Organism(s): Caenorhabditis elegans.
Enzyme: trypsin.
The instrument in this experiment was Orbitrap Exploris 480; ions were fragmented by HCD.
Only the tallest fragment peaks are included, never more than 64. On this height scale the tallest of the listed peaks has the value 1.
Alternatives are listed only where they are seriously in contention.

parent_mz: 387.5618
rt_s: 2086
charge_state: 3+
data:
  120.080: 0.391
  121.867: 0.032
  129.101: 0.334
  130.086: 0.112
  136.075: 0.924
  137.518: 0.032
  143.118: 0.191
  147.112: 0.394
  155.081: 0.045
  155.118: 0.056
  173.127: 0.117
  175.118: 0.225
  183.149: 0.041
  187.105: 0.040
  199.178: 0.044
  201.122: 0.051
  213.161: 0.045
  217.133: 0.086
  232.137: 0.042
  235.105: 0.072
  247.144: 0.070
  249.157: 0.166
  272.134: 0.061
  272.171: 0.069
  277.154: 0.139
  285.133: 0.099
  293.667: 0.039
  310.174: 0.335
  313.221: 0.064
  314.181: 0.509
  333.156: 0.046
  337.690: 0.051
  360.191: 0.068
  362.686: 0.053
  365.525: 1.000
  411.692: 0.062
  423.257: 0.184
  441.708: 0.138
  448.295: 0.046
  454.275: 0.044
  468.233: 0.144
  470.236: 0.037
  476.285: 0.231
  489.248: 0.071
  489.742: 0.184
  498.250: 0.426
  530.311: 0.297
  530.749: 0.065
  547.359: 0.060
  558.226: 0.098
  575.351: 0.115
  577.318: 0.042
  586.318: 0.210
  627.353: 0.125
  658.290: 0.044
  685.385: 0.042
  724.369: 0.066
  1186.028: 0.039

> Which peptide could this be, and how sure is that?
KLAYVYLYK
Match probability: 0.99

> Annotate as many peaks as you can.
129.10 -> y1-H2O, 130.09 -> y1-NH3, 136.08 -> imm(Y), 147.11 -> y1, 293.67 -> y4++, 310.17 -> y2, 313.22 -> b3, 423.26 -> y3, 476.29 -> b4, 547.36 -> a5, 575.35 -> b5, 586.32 -> y4, 685.39 -> y5